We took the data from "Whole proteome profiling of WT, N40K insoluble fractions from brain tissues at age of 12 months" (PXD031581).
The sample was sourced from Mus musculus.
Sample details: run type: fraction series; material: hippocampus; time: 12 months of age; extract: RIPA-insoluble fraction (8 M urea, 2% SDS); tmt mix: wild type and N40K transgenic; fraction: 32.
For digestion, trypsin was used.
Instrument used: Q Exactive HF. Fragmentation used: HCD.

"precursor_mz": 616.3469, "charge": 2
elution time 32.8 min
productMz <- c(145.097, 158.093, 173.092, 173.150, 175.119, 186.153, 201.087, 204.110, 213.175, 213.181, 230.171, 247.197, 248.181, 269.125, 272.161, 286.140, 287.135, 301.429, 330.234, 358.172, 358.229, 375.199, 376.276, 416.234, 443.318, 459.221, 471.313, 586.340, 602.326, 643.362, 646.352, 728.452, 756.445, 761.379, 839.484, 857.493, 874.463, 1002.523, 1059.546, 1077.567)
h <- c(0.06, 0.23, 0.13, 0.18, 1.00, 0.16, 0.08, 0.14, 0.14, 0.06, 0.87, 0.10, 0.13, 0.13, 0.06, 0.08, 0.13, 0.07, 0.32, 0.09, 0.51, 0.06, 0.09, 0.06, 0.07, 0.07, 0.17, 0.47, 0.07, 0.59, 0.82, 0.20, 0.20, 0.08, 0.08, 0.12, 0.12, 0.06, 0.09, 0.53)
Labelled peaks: y(1) +R = 175.119; y(3) +AE = 375.199; y(6) +GIT = 646.352; y(7) +D = 761.379; y(8) +L = 874.463; b(1) +[TMT6plex]-Q = 358.229; b(2) +L = 471.313; b(3) +D = 586.340; b(4) +G = 643.362; b(5) +I = 756.445; b(6) +T = 857.493; y(1)-NH3 = 158.093; y(2)-NH3 = 287.135; y(3)-NH3 = 358.172; y(4)-NH3 = 459.221; b(6)-H2O = 839.484; a(1) = 330.234; a(2) = 443.318; a(5) = 728.452; internal-TA-CO = 145.097; internal-TA = 173.092; internal-AE = 201.087; internal-GIT = 272.161; internal-LDG = 286.140; tag ion = 230.171
Hits: {"[TMT6plex]-QLDGITAER": 0.99}
Modified residues: a TMT 6/10/11-plex tag on the N-terminus
Formula: C49[13C]4H91N14[15N]O18
Backbone bonds with an ion: 7 of 8
Protein match: Keratin, type II cytoskeletal 75 (Krt75, Q8BGZ7)
Protein positions: 211-219
Neutral mass: 1230.679 Da
Order not fixed by the main ion series: A7-E8